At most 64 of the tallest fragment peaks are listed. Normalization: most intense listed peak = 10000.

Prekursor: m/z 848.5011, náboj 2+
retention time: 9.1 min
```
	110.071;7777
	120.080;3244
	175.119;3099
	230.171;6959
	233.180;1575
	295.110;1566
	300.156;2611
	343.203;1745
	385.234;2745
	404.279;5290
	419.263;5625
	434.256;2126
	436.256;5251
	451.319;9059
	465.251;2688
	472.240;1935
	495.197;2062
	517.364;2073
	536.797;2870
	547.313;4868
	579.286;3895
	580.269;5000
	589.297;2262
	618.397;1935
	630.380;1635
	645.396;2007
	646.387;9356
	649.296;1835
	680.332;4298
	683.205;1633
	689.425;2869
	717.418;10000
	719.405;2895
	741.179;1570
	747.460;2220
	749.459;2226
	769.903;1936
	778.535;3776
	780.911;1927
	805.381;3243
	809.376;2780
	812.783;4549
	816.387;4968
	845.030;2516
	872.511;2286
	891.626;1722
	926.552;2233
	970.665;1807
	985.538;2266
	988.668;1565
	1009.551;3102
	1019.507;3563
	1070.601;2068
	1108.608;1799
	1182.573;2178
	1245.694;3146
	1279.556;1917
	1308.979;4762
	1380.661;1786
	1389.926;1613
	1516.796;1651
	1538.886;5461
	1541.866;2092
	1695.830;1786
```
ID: (tmtpro)-C(cam)DQPLTLLK(tmtpro)
Chance of being right: 99%
Alternatives: -
Calculated mass: 1694.9886 Da
Error: -0.6 ppm
Protein: Protein-L-histidine N-pros-methyltransferase (METTL9, Q9H1A3)
Protein positions: 215-223
Neutral mass: 1694.988 Da
Residues the ladder does not order: none
Ion assignments: 451.319 is y1, 465.251 is b1, 580.269 is b2, 680.332 is a3, 778.535 is y4, 805.381 is b4, 891.626 is y5, 970.665 is y6-H2O, 988.668 is y6, 1019.507 is b6, 1245.694 is b8

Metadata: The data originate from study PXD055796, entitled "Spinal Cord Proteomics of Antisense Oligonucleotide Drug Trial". Material from Homo sapiens was analysed. The digesting enzyme was trypsin. Which instrument and fragmentation? Orbitrap Astral and HCD.